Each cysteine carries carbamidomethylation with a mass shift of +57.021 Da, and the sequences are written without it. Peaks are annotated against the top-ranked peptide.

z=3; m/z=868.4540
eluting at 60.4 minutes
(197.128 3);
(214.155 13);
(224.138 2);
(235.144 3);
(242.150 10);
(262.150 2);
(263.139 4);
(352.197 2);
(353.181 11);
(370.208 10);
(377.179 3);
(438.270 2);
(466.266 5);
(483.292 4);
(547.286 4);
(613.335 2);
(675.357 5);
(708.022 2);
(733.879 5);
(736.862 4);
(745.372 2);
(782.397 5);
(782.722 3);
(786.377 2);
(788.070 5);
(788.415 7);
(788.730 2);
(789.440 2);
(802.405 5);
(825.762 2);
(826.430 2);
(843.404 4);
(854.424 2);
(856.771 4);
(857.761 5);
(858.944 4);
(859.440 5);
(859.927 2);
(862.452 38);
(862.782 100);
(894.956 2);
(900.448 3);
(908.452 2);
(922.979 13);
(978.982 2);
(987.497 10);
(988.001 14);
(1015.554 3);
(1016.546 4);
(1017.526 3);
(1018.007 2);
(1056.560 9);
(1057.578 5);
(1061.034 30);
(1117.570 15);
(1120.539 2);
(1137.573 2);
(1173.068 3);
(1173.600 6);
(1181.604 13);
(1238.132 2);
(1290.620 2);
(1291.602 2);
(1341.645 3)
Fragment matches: 262.150 = y2 +SR | 675.357 = y6 | 1015.554 = y9 +NLL | 733.879 = y13++ | 802.405 = y14++ +H | 858.944 = y15++ +I | 922.979 = y17++ +GA | 987.497 = y18++ +E | 1061.034 = y19++ +F | 1117.570 = y20++ +I | 1181.604 = y21++ +Q | 788.070 = y21+++ | 1238.132 = y22++ +L | 825.762 = y22+++ | 242.150 = b2 +QL | 370.208 = b3 +Q | 483.292 = b4 +I | 908.452 = b16++ | 978.982 = y18-NH3++ | 224.138 = b2-H2O | 352.197 = b3-H2O | 353.181 = b3-NH3 | 466.266 = b4-NH3 | 613.335 = b5-NH3 | 786.377 = b14-NH3++ | 843.404 = b15-NH3++ | 214.155 = a2 | 862.452 = p-H2O+++ | 862.782 = p-NH3+++ | 859.440 = y15++ isotope | 988.001 = y18++ isotope
Best match: QLQIFEGAIHGQEHNLLGVAWSR (0.99)
Elemental formula: C117H179N35O33 | Calculated mass: 2602.3405 Da | Precursor mass error: -0.1 ppm | Intensity explained: 76% | Bond coverage: 13 of 22 | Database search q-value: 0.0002 | Protein match: Pre-mRNA-splicing factor cwf17 (cwf17, O94620) | Location: 257-279 | Taxon: Schizosaccharomyces pombe | Neutral mass: 2602.340 Da

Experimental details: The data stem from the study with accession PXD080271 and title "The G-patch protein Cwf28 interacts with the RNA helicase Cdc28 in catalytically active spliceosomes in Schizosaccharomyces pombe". Species sampled: Schizosaccharomyces pombe. The sample: strain: h- cwf28-TAP::KanMX4; genotype: Cwf28 C-terminally TAP-tagged; material: tandem affinity purification eluate from cells; treatment: bait: Cwf28-TAP; medium: YE + 5S, 32 °C; extract: tandem affinity purification, tryptic digest. The protease here was trypsin. Fragment spectra were generated by HCD and measured on LTQ Orbitrap Elite.